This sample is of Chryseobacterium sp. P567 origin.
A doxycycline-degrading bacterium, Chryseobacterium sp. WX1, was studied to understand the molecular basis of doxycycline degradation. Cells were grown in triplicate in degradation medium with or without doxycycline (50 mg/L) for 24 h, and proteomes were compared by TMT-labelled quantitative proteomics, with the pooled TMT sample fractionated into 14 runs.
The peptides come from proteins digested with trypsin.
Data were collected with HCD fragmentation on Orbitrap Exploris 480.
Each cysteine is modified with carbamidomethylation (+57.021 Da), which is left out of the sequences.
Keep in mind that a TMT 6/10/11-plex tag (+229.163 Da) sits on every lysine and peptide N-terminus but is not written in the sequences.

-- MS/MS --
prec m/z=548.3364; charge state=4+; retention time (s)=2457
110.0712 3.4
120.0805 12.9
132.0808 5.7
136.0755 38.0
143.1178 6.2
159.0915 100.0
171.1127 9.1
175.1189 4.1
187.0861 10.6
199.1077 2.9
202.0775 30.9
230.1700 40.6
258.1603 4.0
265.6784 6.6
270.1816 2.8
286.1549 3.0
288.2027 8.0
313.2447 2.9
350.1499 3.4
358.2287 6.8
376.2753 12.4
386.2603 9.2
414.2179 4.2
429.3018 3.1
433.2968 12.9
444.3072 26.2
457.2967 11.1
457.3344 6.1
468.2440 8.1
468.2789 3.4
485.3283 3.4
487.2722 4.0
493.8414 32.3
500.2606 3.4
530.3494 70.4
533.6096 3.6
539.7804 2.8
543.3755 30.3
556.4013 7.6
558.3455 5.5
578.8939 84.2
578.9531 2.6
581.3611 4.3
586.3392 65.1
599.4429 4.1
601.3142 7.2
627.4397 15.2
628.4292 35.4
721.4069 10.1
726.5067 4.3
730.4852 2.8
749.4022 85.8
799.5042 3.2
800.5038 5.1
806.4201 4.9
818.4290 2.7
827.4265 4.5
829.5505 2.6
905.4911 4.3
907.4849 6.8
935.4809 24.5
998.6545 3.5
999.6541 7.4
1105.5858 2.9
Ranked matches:
1) GAVEYWVAVVKPGK (prob. 0.99)
Modified residues: only the fixed ones
Molecular formula: C96[13C]12H171N20[15N]3O24
Calculated mass: 2189.3181 Da
Mass error: -0.7 ppm
Share of listed intensity explained: 81%
Bond coverage: 12 of 13
Peak annotations: [(376.2753, "y1"), (433.2968, "y2"), (530.3494, "y3"), (265.6784, "y3++"), (444.3072, "y4++"), (493.8414, "y5++"), (543.3755, "y6++"), (578.8939, "y7++"), (628.4292, "y8++"), (358.2287, "b2"), (457.2967, "b3"), (586.3392, "b4"), (749.4022, "b5"), (935.4809, "b6"), (1105.5858, "b8"), (485.3283, "y5-NH3++"), (429.3018, "a3"), (558.3455, "a4"), (721.4069, "a5"), (907.4849, "a6"), (143.1178, "int AV-CO"), (171.1127, "int AV"), (258.1603, "int WV-CO"), (270.1816, "int VAV"), (286.1549, "int WV"), (350.1499, "int YW"), (457.3344, "int VK"), (556.4013, "int VVK"), (627.4397, "int AVVK"), (136.0755, "imm Y"), (159.0915, "imm W"), (230.1700, "intact tag")]